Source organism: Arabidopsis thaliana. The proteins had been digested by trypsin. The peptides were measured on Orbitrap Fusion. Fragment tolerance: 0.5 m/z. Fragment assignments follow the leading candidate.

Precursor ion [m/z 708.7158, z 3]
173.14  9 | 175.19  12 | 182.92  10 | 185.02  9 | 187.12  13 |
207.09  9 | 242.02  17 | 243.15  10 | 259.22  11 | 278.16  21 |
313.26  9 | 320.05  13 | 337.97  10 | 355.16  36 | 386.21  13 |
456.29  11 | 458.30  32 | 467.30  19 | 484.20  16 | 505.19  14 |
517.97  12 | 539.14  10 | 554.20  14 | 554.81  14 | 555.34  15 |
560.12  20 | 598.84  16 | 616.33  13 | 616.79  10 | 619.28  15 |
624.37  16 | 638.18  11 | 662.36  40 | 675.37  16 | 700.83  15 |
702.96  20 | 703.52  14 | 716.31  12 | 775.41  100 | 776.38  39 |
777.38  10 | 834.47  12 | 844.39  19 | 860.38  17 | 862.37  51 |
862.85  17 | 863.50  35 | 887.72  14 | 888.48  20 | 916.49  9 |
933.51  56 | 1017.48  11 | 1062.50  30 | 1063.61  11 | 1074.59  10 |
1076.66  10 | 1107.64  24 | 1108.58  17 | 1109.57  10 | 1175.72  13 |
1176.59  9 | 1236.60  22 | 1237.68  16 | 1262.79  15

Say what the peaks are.
- b3++, 173.14
- y4++, 259.22
- b5++, 278.16
- y3-H2O, 386.21
- b4, 458.30
- y10++, 554.20
- b5, 555.34
- y5, 616.33
- b12++, 616.79
- y12++, 675.37
- precursor-H2O+++, 702.96
- b7, 775.41
- b7 13C, 776.38
- b8, 888.48
- b17-H2O++, 916.49
- b9, 1017.48
- b10, 1074.59
- y10, 1107.64
- y10 13C, 1108.58
- y11, 1236.60
- y11 13C, 1237.68

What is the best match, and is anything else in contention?
RTSIPYGLEGGTEFVLEKK (confident, 99%)

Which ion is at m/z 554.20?
m/z 554.20 = y10++; the last 10 residues (GGTEFVLEKK), charge 2+.

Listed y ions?
y4, y5, y10, y11 and y12.